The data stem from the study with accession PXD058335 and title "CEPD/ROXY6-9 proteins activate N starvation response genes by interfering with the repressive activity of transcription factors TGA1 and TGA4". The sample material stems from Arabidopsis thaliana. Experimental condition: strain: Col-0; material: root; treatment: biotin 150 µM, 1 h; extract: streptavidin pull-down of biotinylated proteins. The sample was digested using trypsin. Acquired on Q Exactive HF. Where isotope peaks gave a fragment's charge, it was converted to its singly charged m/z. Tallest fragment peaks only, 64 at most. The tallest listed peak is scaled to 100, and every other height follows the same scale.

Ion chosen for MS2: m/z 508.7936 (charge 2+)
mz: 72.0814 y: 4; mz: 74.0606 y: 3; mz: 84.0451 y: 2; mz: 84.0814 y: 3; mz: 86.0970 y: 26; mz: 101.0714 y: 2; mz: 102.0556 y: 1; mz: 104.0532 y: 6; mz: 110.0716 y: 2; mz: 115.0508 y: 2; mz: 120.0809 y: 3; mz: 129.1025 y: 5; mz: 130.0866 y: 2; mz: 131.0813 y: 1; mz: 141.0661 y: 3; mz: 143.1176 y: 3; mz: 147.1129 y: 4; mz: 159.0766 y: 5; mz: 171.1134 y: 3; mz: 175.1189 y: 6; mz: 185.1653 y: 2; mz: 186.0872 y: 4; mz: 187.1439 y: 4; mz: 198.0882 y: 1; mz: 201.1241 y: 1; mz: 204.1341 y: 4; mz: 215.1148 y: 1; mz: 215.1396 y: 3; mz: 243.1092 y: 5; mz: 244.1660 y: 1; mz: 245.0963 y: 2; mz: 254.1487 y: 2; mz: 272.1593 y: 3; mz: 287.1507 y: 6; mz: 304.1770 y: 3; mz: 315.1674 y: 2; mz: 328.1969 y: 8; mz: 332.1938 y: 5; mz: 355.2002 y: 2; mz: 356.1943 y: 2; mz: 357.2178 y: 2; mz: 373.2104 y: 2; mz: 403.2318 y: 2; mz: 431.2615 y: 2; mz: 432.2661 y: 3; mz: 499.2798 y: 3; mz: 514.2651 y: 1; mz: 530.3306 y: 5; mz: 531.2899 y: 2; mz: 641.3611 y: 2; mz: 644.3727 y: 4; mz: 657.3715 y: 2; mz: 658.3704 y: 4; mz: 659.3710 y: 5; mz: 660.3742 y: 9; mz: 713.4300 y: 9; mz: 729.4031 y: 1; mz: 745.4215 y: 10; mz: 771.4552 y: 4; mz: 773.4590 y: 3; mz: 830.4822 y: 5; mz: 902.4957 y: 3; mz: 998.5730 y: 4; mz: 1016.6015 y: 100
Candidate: TGLTLQNAAK 60%; else TGLTIQNAAK 25%
Mass alone cannot separate the I and L versions.
Measured neutral mass: 1015.573 Da
Fragment annotation (top candidate): 147.1129 y1 | 403.2318 y4 | 531.2899 y5 | 644.3727 y6 | 745.4215 y7 | 159.0766 b2 | 272.1593 b3 | 373.2104 b4 | 129.1025 y1-H2O | 130.0866 y1-NH3 | 201.1241 y2-NH3 | 514.2651 y5-NH3 | 141.0661 b2-H2O | 254.1487 b3-H2O | 355.2002 b4-H2O | 74.0606 a1 | 131.0813 a2 | 244.1660 a3 | 356.1943 int LQN | 84.0451 imm(Q-NH3) | 84.0814 imm(K-NH3) | 86.0970 imm(L/I) | 101.0714 imm(Q)